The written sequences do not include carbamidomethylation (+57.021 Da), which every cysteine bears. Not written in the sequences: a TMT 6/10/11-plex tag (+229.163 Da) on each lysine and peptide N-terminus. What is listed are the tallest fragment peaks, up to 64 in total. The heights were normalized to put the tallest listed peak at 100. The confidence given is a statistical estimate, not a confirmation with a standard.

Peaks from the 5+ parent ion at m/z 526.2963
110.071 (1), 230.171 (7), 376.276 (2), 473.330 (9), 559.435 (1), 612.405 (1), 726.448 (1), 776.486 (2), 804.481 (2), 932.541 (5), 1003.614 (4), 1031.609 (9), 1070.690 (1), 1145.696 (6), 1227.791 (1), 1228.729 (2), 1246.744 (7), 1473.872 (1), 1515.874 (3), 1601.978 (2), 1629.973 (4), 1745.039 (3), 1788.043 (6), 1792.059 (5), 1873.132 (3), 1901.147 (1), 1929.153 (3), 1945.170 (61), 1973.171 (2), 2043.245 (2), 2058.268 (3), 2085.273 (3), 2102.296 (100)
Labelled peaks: immonium H = 110.071 | intact tag = 230.171
Potential peptides:
1) IVHKGDECILKDNNER, 60%
2) none of these, 40%

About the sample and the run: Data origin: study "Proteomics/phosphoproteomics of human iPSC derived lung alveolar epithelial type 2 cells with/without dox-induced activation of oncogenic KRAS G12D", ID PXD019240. The sample derives from Homo sapiens. Experimental condition: strain: iPSC line with NKX2-1 GFP and SFTPC tdTomato reporters; material: iPSC-derived alveolar epithelial type 2 cells; genotype: doxycycline-inducible KRAS G12D in AAVS1; extract: whole proteome; tmt mix: doxycycline vs vehicle. Proteins were proteolysed with trypsin. The instrument used was Q Exactive HF-X. Multiply charged fragments may be listed at their singly charged m/z, since the data were charge-deconvoluted.